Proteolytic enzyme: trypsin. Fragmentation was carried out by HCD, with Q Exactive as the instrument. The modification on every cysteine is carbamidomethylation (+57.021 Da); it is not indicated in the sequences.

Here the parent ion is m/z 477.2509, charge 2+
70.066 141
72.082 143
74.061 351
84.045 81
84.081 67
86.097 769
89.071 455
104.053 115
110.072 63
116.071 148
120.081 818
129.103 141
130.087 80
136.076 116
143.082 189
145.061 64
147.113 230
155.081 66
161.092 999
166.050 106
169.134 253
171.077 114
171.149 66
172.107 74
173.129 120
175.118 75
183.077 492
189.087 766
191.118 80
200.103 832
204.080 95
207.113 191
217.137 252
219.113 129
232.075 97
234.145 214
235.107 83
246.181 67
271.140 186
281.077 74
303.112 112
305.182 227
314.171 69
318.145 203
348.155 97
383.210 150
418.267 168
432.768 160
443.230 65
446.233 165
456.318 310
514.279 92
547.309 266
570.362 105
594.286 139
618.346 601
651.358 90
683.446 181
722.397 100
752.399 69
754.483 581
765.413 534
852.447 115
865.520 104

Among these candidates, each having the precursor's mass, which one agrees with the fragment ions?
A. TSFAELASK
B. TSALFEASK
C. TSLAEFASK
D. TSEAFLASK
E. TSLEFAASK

Best fit: A
Tally of matched b and y ions: 10 for A, 7 for B, 7 for C, 8 for D and 7 for E.

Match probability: 0.99
Interpreted peaks:
a2: 161.092
Imm-F: 120.081
Imm-L/I: 86.097
b2: 189.087
y6: 618.346
y7: 765.413
a1: 74.061
y5: 547.309
y1: 147.113
y3: 305.182
y2: 234.145
b3-H2O: 318.145
internal SF-CO: 207.113
y4: 418.267
y7++: 383.210
y1-H2O: 129.103
internal FA: 219.113
y8: 852.447
b2-H2O: 171.077
internal FAE: 348.155
internal SF: 235.107
Imm-E-H2O: 84.045
internal FA-CO: 191.118
y1-NH3: 130.087
internal AEL: 314.171
Imm-K-NH3: 84.081